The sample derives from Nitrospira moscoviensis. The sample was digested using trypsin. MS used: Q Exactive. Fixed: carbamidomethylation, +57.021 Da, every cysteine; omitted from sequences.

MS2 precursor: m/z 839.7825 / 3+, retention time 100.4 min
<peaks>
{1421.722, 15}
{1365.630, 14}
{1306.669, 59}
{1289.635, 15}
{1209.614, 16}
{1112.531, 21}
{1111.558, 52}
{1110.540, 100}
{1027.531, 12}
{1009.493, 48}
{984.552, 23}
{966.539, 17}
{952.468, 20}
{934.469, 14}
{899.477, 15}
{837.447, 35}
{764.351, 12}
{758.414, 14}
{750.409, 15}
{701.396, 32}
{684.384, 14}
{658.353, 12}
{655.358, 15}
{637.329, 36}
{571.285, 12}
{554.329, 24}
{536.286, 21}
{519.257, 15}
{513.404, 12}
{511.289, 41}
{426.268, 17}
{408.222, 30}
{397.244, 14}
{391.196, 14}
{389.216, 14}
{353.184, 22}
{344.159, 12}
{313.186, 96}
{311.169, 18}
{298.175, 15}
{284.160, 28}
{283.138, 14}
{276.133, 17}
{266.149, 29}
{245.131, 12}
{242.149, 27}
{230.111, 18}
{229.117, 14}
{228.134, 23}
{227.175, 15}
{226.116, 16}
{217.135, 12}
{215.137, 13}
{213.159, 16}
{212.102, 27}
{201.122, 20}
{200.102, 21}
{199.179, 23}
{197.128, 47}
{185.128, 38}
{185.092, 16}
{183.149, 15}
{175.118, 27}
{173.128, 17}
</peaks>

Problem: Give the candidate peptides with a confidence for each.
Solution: LAQIQFPSVLNPVTGDSLTQNFK 99%

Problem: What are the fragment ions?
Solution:
mz,ion
1110.54,y10+
313.19,b3+
1306.67,y12+
1009.49,y9+
197.13,int. PV
511.29,int. PSVLN
185.13,b2+
637.33,y5+
837.45,y7+
701.40,b6+
408.22,y3+
266.15,int. PSV-H2O
284.16,int. PSV
212.10,int. NP
242.15,int. QI
554.33,b5+
228.13,int. LN
984.55,b9+
536.29,y4+
200.10,int. AQ
201.12,int. VT
952.47,y8+
311.17,int. NPV
230.11,int. TQ
276.13,int. QF
426.27,b4+
966.54,b9-H2O+
173.13,int. VT-CO
185.09,int. PS
213.16,int. VL
1209.61,y11+
519.26,y4-NH3+
298.18,int. PVT
1289.64,y12-NH3+
750.41,y6+
389.22,int. IQF
391.20,y3-NH3+
934.47,y8-H2O+
397.24,int. PSVL
684.38,b6-NH3+
215.14,int. LT

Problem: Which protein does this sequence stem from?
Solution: Uncharacterized protein (NITMOv2_4800, A0A0K2GJN6), residues 56 to 78.

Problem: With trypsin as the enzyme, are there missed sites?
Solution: No.